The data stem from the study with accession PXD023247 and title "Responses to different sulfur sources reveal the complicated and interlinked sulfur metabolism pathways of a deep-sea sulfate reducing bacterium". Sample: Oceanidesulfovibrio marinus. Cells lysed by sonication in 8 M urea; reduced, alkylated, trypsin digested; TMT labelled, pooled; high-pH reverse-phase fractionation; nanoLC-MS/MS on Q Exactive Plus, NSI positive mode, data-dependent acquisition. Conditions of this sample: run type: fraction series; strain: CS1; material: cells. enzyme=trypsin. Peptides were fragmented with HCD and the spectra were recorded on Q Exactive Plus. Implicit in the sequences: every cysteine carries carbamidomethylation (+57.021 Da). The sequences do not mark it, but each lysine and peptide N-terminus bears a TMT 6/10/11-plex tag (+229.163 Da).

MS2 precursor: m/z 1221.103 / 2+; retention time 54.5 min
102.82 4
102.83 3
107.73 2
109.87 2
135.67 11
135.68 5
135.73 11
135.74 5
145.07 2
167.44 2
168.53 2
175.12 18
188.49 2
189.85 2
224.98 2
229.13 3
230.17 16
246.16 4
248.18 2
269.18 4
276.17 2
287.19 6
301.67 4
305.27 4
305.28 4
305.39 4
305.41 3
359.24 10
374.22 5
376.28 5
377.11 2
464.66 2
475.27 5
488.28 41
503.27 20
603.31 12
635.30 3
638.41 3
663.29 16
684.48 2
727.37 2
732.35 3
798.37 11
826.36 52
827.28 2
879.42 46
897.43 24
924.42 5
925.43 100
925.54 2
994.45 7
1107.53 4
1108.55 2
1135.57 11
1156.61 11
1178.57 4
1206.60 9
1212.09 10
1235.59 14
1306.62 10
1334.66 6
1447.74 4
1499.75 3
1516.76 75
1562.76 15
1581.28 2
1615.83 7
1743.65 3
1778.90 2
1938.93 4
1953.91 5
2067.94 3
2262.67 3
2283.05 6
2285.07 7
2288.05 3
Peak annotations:
y1 175.12
y2 246.16
y3 359.24
y4 488.28
y5 603.31
y6 732.35
y7 879.42
y8 994.45
y9 1107.53
y10 1178.57
y11 1235.59
y12 1306.62
y14 1516.76
y15 1615.83
y16 1778.90
y17 1938.93
b1 287.19
b2 374.22
b3 503.27
b4 663.29
b5 826.36
b6 925.43
b8 1135.57
b9 1206.60
b11 1334.66
b12 1447.74
b13 1562.76
b16 1953.91
y2-NH3 229.13
a3 475.27
a4 635.30
a5 798.37
a6 897.43
precursor-H2O++ 1212.09
internal-SEC 377.11
tag ion 230.17
Leading candidate: GSECYVPLAGAIDFEDELAR [confident, 99%]
Mods: only the fixed ones | Formula: C104[13C]4H166N25[15N]O36S | Bond coverage: 18 of 19 | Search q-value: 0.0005 | Measured neutral mass: 2440.191 Da | Order not shown by the fragments: P7-L8